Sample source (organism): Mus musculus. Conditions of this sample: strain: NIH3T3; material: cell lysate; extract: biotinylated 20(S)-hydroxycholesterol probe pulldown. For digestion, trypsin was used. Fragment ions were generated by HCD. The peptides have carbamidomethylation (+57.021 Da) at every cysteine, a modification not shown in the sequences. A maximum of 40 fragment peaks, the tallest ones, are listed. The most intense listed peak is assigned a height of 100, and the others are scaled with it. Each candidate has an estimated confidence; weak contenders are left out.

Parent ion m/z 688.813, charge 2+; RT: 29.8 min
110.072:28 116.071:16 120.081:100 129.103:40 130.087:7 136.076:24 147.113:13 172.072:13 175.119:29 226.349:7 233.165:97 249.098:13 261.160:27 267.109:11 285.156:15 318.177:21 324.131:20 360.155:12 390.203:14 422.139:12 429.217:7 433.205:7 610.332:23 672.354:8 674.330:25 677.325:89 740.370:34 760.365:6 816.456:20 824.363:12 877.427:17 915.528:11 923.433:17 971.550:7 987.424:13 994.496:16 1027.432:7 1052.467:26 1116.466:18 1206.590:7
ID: FIEYM(ox)PFDGNK
How sure: 99%
PTMs: oxidation on M5; Elemental formula: C64H89N13O19S; Share of listed intensity explained: 61%; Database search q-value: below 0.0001; Protein match: Molybdenum cofactor biosynthesis protein 1 (Mocs1, Q5RKZ7); Protein positions: 245-255; Measured neutral mass: 1375.611 Da
Ion assignments: Imm-F 120.08, y1-H2O 129.10, y1-NH3 130.09, Imm-Y 136.08, y1 147.11, internal GN 172.07, a2 233.17, b2 261.16, y3 318.18, internal PFD 360.16, b3 390.20, y4 433.21, y6 677.33, y7-CH4SO 760.37, y7 824.36, y8 987.42, y9-CH4SO 1052.47, b9 1116.47